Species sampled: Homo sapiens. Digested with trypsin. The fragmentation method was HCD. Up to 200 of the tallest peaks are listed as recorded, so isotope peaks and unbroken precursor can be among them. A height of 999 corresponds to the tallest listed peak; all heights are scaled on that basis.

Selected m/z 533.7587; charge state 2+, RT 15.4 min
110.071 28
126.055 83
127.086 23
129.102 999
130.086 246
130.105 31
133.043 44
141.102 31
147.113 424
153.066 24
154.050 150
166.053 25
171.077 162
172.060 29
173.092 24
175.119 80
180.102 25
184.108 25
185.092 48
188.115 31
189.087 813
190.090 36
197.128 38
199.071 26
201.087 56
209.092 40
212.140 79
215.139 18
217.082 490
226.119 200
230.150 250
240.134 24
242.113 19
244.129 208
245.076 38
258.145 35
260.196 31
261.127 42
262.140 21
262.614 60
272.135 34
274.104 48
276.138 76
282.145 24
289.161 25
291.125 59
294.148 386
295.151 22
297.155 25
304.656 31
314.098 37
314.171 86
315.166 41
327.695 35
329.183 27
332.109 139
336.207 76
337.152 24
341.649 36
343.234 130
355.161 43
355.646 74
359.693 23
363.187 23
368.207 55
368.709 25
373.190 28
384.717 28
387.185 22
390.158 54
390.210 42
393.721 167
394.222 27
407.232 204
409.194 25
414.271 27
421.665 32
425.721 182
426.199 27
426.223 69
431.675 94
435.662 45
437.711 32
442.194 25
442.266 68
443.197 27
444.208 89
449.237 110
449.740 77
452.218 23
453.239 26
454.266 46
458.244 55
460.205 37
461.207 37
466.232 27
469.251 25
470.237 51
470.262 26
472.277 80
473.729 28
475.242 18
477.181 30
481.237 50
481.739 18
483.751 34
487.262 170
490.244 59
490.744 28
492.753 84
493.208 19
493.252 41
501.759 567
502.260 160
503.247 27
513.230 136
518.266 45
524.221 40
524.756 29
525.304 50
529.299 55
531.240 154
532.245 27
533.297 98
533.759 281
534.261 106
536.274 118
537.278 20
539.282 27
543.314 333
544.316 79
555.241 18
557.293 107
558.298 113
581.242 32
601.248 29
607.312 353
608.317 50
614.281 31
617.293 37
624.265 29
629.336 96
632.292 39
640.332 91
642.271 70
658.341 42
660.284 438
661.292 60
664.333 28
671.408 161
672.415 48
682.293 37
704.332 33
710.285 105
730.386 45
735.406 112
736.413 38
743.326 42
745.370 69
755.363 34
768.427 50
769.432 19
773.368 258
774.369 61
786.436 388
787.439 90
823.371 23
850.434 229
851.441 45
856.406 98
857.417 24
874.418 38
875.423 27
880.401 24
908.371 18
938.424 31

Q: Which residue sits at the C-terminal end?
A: Lysine, symbol K.

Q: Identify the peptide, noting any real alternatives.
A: SEDKAEIM(ox)K - very high

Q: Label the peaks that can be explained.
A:
| m/z | ion |
|---|---|
| 129.10 | y1-H2O |
| 130.09 | y1-NH3 |
| 130.11 | y1-H2O 13C |
| 147.11 | y1 |
| 173.09 | AE-CO internal |
| 189.09 | a2 |
| 190.09 | a2 13C |
| 199.07 | b2-H2O |
| 201.09 | AE internal |
| 217.08 | b2 |
| 230.15 | y2-CH4SO |
| 244.13 | DK internal |
| 245.08 | ED internal |
| 261.13 | IM(ox) internal |
| 276.14 | y2-H2O |
| 294.15 | y2 |
| 295.15 | y2 13C |
| 314.10 | b3-H2O |
| 314.17 | AEI internal |
| 315.17 | DKA internal |
| 329.18 | KAE internal |
| 332.11 | b3 |
| 336.21 | y6-CH4SO²⁺ |
| 343.23 | y3-CH4SO |
| 359.69 | y6-NH3²⁺ |
| 368.21 | y6²⁺ |
| 368.71 | y6²⁺ 13C |
| 387.19 | b7²⁺ |
| 390.21 | y3-NH3 |
| 393.72 | y7-CH4SO²⁺ |
| 394.22 | y7-CH4SO²⁺ 13C |
| 407.23 | y3 |
| 425.72 | y7²⁺ |
| 426.22 | y7²⁺ 13C |
| 442.19 | b4-H2O |
| 442.27 | KAEI internal |
| 444.21 | EDKA internal |
| 458.24 | y8-CH4SO²⁺ |
| 460.21 | b4 |
| 461.21 | AEIM(ox) internal |
| 472.28 | y4-CH4SO |
| 481.24 | y8-H2O²⁺ |
| 481.74 | y8-H2O²⁺ 13C |
| 490.24 | y8²⁺ |
| 490.74 | y8²⁺ 13C |
| 501.76 | prec-CH4SO²⁺ |
| 502.26 | prec-CH4SO²⁺ 13C |
| 503.25 | a5 |
| 513.23 | b5-H2O |
| 518.27 | y4-H2O |
| 524.76 | prec-H2O²⁺ |
| 531.24 | b5 |
| 532.25 | b5 13C |
| 533.76 | prec²⁺ |
| 534.26 | prec²⁺ 13C |
| 536.27 | y4 |
| 537.28 | y4 13C |
| 543.31 | y5-CH4SO |
| 544.32 | y5-CH4SO 13C |
| 607.31 | y5 |
| 608.32 | y5 13C |
| 632.29 | a6 |
| 642.27 | b6-H2O |
| 660.28 | b6 |
| 661.29 | b6 13C |
| 671.41 | y6-CH4SO |
| 672.42 | y6-CH4SO 13C |
| 735.41 | y6 |
| 736.41 | y6 13C |
| 745.37 | a7 |
| 755.36 | b7-H2O |
| 773.37 | b7 |
| 774.37 | b7 13C |
| 786.44 | y7-CH4SO |
| 787.44 | y7-CH4SO 13C |
| 850.43 | y7 |
| 851.44 | y7 13C |
| 856.41 | b8-CH4SO |
| 857.42 | b8-CH4SO 13C |

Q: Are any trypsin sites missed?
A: The count is 1, after K4.

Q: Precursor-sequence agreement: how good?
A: Taking 533.7579 as the calculated m/z, the error equals +1.5 ppm.